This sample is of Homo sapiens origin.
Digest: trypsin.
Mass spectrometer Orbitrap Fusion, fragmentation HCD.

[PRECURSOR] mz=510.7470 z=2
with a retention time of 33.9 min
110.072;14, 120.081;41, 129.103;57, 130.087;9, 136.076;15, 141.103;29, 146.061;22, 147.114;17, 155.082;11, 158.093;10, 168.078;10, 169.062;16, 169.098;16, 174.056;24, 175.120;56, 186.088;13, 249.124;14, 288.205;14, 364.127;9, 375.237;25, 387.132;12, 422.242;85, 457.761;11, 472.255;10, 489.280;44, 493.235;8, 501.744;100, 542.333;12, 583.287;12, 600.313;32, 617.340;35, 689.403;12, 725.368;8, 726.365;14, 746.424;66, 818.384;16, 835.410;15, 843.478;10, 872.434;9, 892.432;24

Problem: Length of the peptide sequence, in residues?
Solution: It contains 8 residues.

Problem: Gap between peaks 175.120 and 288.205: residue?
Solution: The spacing comes out at 113.085. That corresponds to leucine or isoleucine (L/I), residue mass 113.084.

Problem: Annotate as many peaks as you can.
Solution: 158.09: a2, 168.08: b2-H2O, 169.06: b2-NH3, 175.12: y1, 186.09: b2, 288.21: y2, 375.24: y3, 387.13: b3-NH3, 472.26: y4-NH3, 489.28: y4, 501.74: precursor-H2O 2+, 600.31: y5-NH3, 617.34: y5, 818.38: y6-NH3, 835.41: y6, 892.43: y7

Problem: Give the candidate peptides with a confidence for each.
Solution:
#1 QGW(+31.99)QNSIR: 90%

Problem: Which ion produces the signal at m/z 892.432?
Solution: Assignment for m/z 892.432: y7, i.e. the last 7 residues (GWQNSIR), charge 1+.